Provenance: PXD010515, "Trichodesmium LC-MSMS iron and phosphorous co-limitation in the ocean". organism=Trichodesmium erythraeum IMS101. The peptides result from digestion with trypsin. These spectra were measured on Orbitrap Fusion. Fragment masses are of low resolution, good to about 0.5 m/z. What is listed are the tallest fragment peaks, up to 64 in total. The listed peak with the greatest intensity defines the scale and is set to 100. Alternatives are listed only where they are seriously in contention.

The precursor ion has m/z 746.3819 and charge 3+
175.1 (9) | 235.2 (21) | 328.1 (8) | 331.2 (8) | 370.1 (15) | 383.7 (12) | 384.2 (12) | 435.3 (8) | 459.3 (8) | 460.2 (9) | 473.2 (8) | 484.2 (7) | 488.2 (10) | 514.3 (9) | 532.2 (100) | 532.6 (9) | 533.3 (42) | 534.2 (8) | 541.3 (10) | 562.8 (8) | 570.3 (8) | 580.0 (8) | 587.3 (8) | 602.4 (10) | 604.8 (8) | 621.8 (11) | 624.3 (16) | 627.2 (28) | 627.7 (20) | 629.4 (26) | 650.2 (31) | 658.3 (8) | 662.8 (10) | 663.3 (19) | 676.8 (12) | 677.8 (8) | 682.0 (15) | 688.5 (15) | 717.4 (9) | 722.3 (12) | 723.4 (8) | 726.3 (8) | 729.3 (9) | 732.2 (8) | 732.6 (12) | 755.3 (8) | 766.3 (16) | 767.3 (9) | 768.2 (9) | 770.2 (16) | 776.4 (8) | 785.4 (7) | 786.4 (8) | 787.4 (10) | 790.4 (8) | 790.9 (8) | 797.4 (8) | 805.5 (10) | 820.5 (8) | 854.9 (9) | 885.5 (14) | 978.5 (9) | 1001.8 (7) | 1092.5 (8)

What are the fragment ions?
m/z 331.2: y3
m/z 459.3: y4
m/z 587.3: y5
m/z 658.3: y6
m/z 786.4: y7
m/z 885.5: y8
m/z 532.2: b4
m/z 629.4: b5
m/z 766.3: b6
m/z 383.7: b6^2
m/z 541.3: b9^2
m/z 676.8: b12^2
m/z 726.3: b13^2
m/z 790.9: b14^2
m/z 514.3: b4-18
m/z 717.4: b13-18^2
m/z 767.3: b6 iso1

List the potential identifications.
RPYDPHLSDDGVVQAQQLAK
How sure: confident, 99%

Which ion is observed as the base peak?
At m/z 532.2 the ion is b4, which denotes the first 4 residues (RPYD), charge 1+.

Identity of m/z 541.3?
For m/z 541.3, the assignment is b9^2: the first 9 residues (RPYDPHLSD), charge 2+.